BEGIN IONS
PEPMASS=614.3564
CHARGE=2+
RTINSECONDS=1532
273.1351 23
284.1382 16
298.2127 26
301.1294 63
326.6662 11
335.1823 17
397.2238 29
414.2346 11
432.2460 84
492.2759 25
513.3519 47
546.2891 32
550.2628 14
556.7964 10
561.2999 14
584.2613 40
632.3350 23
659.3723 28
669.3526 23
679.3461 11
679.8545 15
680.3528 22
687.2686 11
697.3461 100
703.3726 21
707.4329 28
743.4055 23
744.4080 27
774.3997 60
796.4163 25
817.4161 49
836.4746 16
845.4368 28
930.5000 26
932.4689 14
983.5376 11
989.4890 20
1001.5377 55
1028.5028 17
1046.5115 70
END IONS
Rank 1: LLALNAALEGSR
Assignment confidence: very strong, 99%
Molecular formula: C53H94N16O17
Monoisotopic mass: 1226.6983 Da
Error: -0.0 ppm
Intensity explained: 18%
Bonds covered: 6 of 11
Specificity: one end was not made by the enzyme
Peak assignments: 561.30 (y5), 632.34 (y6), 703.37 (y7), 817.42 (y8), 930.50 (y9), 1001.54 (y10), 298.21 (b3)

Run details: The origin of the sample is Myxococcus xanthus. The protein sample was treated with trypsin for digestion. How were the spectra acquired? On Orbitrap Exploris 480, using HCD.